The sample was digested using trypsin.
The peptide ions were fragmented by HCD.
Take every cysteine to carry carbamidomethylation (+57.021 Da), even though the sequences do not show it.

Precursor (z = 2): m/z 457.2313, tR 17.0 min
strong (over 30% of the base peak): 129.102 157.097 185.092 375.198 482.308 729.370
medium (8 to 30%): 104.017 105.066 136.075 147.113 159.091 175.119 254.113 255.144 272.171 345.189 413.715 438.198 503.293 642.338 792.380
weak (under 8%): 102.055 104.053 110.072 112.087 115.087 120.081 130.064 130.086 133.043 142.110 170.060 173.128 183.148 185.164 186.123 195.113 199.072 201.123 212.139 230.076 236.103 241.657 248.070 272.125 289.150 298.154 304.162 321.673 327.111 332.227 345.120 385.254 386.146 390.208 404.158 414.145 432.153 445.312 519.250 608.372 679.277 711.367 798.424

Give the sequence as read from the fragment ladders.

Precursor m/z 457.2313, charge 2+, neutral mass 912.448 Da.

The y ladder begins at 19.018 (water plus a proton) and is read from the C-terminus:
y1 175.119: +156.101 = R
y2 272.171: +97.052 = P
y3 385.254: +113.083 = L/I
y4 482.308: +97.054 = P
y5 642.338: +160.030 = C(+57.02)
y6 729.370: +87.032 = S
From the final y ion to the whole peptide (MH+): 184.09 = a gap (could be P + S, in either order)

b ions: N-terminus first, starting mass one proton (1.007):
b2 185.092: +184.085 = a gap (could be P + S, in either order)
b3 272.125: +87.033 = S
b4 432.153: +160.028 = C(+57.02)

Together the steps give (184.085 Da)SCPLPR, with each open stretch written as its mass. Leu and Ile weigh the same, so both are written L.

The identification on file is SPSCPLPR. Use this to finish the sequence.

The gap of 184.085 is SP, calculated 184.085.
Whole peptide: calculated 912.449 Da, measured 912.448.

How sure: high
Matched peaks:
482.31,y4
729.37,y6
157.10,a2
185.09,b2
642.34,y5
413.72,y7++
175.12,y1
272.17,y2
255.14,y2-NH3
254.11,b3-H2O
327.11,PSC-H2O internal
272.13,b3
248.07,SC internal
133.04,immonium C(cam)
321.67,y5++
404.16,a4
112.09,immonium R-NH3
385.25,y3
432.15,b4
414.15,b4-H2O
345.12,PSC internal
241.66,y4++